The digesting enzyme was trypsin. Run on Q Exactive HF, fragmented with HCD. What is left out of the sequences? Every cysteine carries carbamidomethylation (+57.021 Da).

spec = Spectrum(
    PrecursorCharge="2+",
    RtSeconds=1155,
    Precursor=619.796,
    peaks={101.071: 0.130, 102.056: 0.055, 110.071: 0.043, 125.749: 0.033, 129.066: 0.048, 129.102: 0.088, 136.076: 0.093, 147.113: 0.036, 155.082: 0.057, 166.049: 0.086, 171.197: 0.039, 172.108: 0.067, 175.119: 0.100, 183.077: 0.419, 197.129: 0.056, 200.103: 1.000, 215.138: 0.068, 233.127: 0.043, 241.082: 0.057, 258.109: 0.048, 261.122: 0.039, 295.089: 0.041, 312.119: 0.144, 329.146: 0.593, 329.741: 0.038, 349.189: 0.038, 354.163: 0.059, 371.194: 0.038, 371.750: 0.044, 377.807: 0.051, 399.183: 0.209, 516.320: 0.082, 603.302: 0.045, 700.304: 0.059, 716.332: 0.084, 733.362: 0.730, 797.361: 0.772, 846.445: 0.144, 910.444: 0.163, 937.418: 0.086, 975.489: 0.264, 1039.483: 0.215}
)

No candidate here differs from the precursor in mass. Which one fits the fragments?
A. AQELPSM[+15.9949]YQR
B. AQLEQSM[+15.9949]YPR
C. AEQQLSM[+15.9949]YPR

The answer is A, AQELPSM[+15.9949]YQR. The counts of b and y ions that match are 8 for A, 5 for B and 3 for C.

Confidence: very strong
Explained peaks:
175.119: y1
700.304: y5
797.361: y6
399.183: y6(2+)
910.444: y7
1039.483: y8
200.103: b2
329.146: b3
733.362: y6-CH4SO
846.445: y7-CH4SO
975.489: y8-CH4SO
183.077: b2-NH3
312.119: b3-NH3
172.108: a2
258.109: int QE
371.194: int QEL
101.071: Q immonium
102.056: E immonium
136.076: Y immonium